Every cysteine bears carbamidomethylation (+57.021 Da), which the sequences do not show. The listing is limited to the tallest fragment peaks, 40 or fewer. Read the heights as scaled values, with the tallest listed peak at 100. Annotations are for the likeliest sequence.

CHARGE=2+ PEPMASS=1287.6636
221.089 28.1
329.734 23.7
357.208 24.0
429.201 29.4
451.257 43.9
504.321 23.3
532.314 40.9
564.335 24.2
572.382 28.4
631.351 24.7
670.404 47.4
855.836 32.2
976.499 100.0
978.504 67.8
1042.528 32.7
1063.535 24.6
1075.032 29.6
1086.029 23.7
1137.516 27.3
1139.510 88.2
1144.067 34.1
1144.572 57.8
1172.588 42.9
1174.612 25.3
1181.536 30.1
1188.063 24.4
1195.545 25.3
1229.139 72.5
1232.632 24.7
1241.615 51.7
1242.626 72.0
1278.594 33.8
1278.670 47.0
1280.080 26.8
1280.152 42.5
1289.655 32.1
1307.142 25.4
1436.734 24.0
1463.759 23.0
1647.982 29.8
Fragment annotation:
- y4, 451.257
- y5, 564.335
- y9, 976.499
- b3, 357.208
- b6, 670.404
- b11, 1241.615
- b20++, 1144.067
- b21++, 1172.588
- b22++, 1229.139
- precursor-H2O++, 1278.670
- b20++ iso1, 1144.572
- b11 iso1, 1242.626
Proposed sequence: KLDVTIEPSEEPLFPADELYGIV
Reliability: strong, 90%
Error: -1.0 ppm; Explained intensity: 41%; Cleavages seen: 9 of 22; Taxon: Homo sapiens; Observed mass: 2573.313 Da; Residues whose order the peaks leave open: K1-D3, V4-I6, E7-E11, P12-F14, P15-E18

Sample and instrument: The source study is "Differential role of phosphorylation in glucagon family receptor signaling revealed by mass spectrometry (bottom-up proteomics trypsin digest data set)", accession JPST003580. Origin (species): Homo sapiens. Conditions of this sample: strain: FreeStyle 293-F; material: cells; treatment: vehicle (DMSO); time: 10 min. Proteins were subjected to digestion with trypsin.